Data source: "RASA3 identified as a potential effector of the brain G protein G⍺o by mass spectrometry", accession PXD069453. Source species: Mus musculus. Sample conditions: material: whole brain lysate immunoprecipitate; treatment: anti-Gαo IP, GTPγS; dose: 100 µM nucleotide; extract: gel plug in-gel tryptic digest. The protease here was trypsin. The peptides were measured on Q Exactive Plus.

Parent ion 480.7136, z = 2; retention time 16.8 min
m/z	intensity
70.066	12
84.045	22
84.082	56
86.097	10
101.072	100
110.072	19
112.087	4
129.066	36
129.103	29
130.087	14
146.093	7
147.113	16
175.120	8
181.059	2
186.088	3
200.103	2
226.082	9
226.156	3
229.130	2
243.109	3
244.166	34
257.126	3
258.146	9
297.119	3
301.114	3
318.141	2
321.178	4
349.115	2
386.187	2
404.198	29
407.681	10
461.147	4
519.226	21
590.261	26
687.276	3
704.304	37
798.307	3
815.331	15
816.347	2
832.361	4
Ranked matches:
1. GAQNADC(cam)PK: firm
Modifications: carbamidomethylation on C7 | Intensity explained: 85% | Order not fixed by the main ion series: G1-A2
Peak identities: 70.066: Imm-P, 84.045: Imm-Q-NH3, 84.082: Imm-K-NH3, 101.072: a2+, 129.066: b2+, 129.103: y1-H2O+, 130.087: y1-NH3+, 147.113: y1+, 186.088: internal-NA, 200.103: internal-AQ, 226.156: y2-H2O+, 229.130: a3+, 243.109: internal-QN, 244.166: y2+, 257.126: b3+, 301.114: internal-NAD, 386.187: y3-H2O+, 404.198: y3+, 407.681: y7-H2O++, 461.147: internal-NADC(cam), 519.226: y4+, 590.261: y5+, 687.276: y6-NH3+, 704.304: y6+, 815.331: y7-NH3+, 832.361: y7+